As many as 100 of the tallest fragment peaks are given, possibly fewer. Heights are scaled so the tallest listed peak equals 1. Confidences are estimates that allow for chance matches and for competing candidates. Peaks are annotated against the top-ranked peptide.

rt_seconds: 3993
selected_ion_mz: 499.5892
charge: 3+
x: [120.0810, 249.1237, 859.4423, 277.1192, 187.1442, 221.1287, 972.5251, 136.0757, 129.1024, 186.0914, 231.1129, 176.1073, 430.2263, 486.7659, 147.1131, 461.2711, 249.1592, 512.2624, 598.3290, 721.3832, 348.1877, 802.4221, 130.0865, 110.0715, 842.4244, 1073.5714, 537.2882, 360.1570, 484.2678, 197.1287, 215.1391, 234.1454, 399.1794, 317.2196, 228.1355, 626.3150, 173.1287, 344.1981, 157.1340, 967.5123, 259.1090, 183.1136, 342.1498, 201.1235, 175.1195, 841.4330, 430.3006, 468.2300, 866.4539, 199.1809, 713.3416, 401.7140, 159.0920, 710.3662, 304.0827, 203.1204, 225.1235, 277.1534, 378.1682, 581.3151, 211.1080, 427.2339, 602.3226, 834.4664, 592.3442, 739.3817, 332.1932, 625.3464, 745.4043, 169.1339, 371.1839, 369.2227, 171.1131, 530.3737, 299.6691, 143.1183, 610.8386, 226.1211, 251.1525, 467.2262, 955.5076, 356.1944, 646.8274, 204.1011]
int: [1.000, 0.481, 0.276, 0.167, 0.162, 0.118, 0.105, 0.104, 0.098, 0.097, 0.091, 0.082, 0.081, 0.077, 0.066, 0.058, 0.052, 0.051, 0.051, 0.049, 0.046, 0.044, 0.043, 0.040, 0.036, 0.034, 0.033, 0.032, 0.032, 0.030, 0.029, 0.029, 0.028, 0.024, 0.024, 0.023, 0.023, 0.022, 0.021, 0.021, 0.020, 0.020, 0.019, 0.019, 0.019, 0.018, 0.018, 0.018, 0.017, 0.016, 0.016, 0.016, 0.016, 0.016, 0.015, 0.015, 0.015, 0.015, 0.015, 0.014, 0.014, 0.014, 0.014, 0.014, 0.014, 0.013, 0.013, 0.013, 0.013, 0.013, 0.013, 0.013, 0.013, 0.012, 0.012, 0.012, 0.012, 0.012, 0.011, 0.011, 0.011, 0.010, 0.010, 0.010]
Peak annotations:
y1: 147.11
y2: 234.15
y3: 348.19
y4: 461.27
y5: 598.33
y5^2: 299.67
y6: 745.40
y7: 802.42
y7^2: 401.71
y8: 859.44
y8^2: 430.23
y9: 972.53
y9^2: 486.77
y10: 1073.57
y10^2: 537.29
b2: 277.12
y1-18: 129.10
y1-17: 130.09
y8-18: 841.43
y8-17: 842.42
y9-17: 955.51
b2-18: 259.11
a2: 249.12
internal-IG-28: 143.12
internal-IG: 171.11
internal-TI-28: 187.14
internal-TI-18: 197.13
internal-TI: 215.14
internal-LN: 228.14
internal-HL: 251.15
internal-EFT-18: 360.16
internal-EFT: 378.17
internal-GGFH: 399.18
internal-FHLN: 512.26
imm. H: 110.07
imm. F: 120.08
Candidates:
1. FEFTIGGFHLNSK 0.99
Chemical formula: C71H101N17O19
Calculated mass: 1495.7460 Da
Intensity explained: 72%
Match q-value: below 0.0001
Observed mass: 1495.746 Da

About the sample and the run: Sample from Maribacter sp. MAR_2009_72. Conditions of this sample: strain: MAR_2009_72 (DSM 29384); material: cells; medium: HaHa_100V with 0.3 g/L casamino acids; treatment: galactose; dose: 2 g/L; time: harvest at OD600 0.25. Protease for the digest: trypsin. MS instrument: Q Exactive HF | fragmentation: HCD.